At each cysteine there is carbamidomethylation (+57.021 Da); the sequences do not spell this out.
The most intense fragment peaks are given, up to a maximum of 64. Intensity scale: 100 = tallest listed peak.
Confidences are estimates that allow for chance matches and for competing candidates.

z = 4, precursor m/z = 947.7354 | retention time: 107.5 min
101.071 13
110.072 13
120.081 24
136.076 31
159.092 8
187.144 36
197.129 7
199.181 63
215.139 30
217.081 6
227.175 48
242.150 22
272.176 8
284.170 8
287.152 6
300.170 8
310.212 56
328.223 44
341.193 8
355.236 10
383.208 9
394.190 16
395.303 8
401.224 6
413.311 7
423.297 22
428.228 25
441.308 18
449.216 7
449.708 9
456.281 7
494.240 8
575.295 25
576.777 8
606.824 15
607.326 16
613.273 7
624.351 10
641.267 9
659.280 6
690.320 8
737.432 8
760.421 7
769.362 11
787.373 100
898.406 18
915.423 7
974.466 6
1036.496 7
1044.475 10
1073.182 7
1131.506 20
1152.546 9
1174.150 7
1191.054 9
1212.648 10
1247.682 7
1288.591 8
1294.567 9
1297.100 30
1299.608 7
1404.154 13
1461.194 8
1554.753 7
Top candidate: ILTILQWLTLPDHERPSVYAFYSEQPDFSGHK
How sure: 99%
Formula: C177H259N43O50; Monoisotopic mass: 3786.9046 Da; Precursor mass error: +2.1 ppm; Intensity explained: 83%; Bond coverage: 17 of 31; Taxon: Homo sapiens; Neutral mass: 3786.912 Da; Order taken from the database: L5-L8, T9-L10, P11-D12, H13-A20, H31-K32
Peaks accounted for:
101.071: Q immonium
110.072: H immonium
120.081: F immonium
136.076: Y immonium
159.092: W immonium
187.144: int(LT-CO)
197.129: int(LT-H2O)
199.181: a2
215.139: int(LT)
217.081: int(SE)
227.175: b2
242.150: int(LQ)
272.176: int(WL-CO)
284.170: y2
300.170: int(WL)
310.212: b3-H2O
328.223: b3
341.193: y3
355.236: int(ILQ)
394.190: y7^2+
413.311: a4
423.297: b4-H2O
428.228: y4
441.308: b4
449.216: y8-H2O^2+
449.708: y8-NH3^2+
456.281: int(TILQ)
575.295: y5
641.267: int(PDFSGH)
690.320: y6
769.362: y7-H2O
787.373: y7
898.406: y8-NH3
915.423: y8
1044.475: y9
1131.506: y10
1174.150: b20^2+
1191.054: y20^2+
1247.682: b21^2+
1288.591: y22-NH3^2+
1294.567: y11
1297.100: y22^2+
1404.154: y24^2+

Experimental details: Sample: Homo sapiens. Recorded for this sample: material: cerebrospinal fluid; method: label-free nanoLC-MS/MS, Q Exactive DDA Top12. The experiment used HCD for fragmentation.